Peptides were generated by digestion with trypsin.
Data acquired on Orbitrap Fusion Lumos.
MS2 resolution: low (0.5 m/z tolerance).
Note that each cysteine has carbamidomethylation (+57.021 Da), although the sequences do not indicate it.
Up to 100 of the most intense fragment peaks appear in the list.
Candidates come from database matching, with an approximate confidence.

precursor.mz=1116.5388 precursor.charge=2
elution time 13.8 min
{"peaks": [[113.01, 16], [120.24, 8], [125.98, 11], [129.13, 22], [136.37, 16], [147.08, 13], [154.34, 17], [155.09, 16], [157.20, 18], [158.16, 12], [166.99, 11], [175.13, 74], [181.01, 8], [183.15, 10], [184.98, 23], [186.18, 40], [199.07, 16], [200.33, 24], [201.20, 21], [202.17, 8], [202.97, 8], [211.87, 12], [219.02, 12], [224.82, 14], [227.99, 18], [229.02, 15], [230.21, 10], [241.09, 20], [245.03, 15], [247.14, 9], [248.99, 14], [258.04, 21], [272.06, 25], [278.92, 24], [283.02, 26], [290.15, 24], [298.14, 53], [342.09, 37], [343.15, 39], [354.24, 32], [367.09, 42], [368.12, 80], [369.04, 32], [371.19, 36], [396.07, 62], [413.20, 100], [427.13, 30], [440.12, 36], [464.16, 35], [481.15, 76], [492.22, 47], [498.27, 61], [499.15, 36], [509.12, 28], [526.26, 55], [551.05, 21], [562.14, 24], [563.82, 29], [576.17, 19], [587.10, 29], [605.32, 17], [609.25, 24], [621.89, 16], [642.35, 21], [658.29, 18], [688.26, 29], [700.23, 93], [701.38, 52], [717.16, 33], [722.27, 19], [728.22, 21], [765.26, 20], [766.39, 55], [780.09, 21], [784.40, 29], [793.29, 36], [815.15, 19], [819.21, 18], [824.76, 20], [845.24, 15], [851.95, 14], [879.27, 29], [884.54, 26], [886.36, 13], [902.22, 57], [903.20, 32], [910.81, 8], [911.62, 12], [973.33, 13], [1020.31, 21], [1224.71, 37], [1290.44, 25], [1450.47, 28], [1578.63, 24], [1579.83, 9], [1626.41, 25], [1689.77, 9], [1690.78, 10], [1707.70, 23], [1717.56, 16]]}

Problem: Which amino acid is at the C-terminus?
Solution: Arginine, written R.

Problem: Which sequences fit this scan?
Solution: LANNIQELLYSASDICHDR - near certain

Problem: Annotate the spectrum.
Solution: 413.20 is b4; 700.23 is y5; 175.13 is y1; 396.07 is b4-17; 498.27 is a5; 902.22 is y7; 766.39 is b7-17; 526.26 is b5; 701.38 is y5 iso1; 903.20 is y7 iso1; 427.13 is y3; 587.10 is y4; 272.06 is y2-18; 290.15 is y2; 1578.63 is y13; 184.98 is b2; 765.26 is b7-18; 157.20 is a2; 973.33 is y8; 1690.78 is y14-17 iso1; 1579.83 is y13 iso1; 1689.77 is y14-17